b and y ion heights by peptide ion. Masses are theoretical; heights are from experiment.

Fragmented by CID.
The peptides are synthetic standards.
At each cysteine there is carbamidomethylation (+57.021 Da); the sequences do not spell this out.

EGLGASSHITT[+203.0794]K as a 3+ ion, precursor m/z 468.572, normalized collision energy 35
187.071	5	b2
300.155	2	b3
401.719	4	y5(2+)
426.714	1	b9(2+)
445.235	16	y6(2+)
451.240	8	y2
488.751	100	y7(2+)
515.246	1	b6
524.269	28	y8(2+)
552.288	2	y3
552.780	62	y9(2+)
602.278	14	b7
609.322	7	y10(2+)
637.833	2	y11(2+)

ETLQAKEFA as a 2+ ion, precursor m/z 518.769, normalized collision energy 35
231.098	8	b2
237.123	25	y2
283.153	7	y5(2+)
336.190	1	b6(2+)
344.182	28	b3
347.182	4	y6(2+)
366.166	4	y3
400.711	13	b7(2+)
403.724	31	y7(2+)
454.248	63	y8(2+)
472.240	32	b4
474.245	72	b8(2+)
494.261	72	y4
543.277	17	b5
565.298	100	y5
671.372	7	b6
693.357	37	y6
800.415	32	b7
806.441	24	y7
947.483	8	b8

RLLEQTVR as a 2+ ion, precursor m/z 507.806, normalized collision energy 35
175.119	60	y1
252.150	9	y4(2+)
256.663	11	b4(2+)
270.192	13	b2
274.187	11	y2
371.216	18	b6(2+)
373.214	2	y6(2+)
375.235	40	y3
383.277	44	b3
420.751	9	b7(2+)
429.756	33	y7(2+)
503.294	89	y4
512.319	13	b4
632.336	20	y5
640.378	42	b5
741.425	56	b6
745.420	73	y6
840.494	100	b7
858.504	78	y7

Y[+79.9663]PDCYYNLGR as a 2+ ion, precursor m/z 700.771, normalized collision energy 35
232.140	20	y2
341.090	55	b2
345.224	28	y3
393.201	3	y6(2+)
456.117	11	b3
459.267	90	y4
473.216	18	y7(2+)
530.729	15	y8(2+)
579.256	100	y9(2+)
616.147	26	b4
622.331	88	y5
779.211	24	b5
785.394	83	y6
942.274	36	b6
945.425	61	y7
1056.317	15	b7
1060.452	51	y8
1157.504	6	y9
1169.401	19	b8
1226.422	10	b9

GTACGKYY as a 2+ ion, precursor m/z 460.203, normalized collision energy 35
159.076	10	b2
182.081	25	y1
230.114	5	b3
265.634	3	y4(2+)
288.134	13	b6(2+)
345.145	21	y2
381.168	63	y6(2+)
390.144	23	b4
431.692	100	y7(2+)
447.166	7	b5
473.239	5	y3
530.261	29	y4
575.261	20	b6
690.292	26	y5
738.324	40	b7
761.329	22	y6

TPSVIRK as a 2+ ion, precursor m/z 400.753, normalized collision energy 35
147.113	5	y1
199.108	20	b2
286.140	8	b3
301.703	38	y5(2+)
303.214	5	y2
327.700	15	b6(2+)
350.229	100	y6(2+)
385.208	7	b4
416.298	27	y3
498.292	3	b5
515.366	15	y4
602.398	53	y5
654.393	7	b6
699.451	4	y6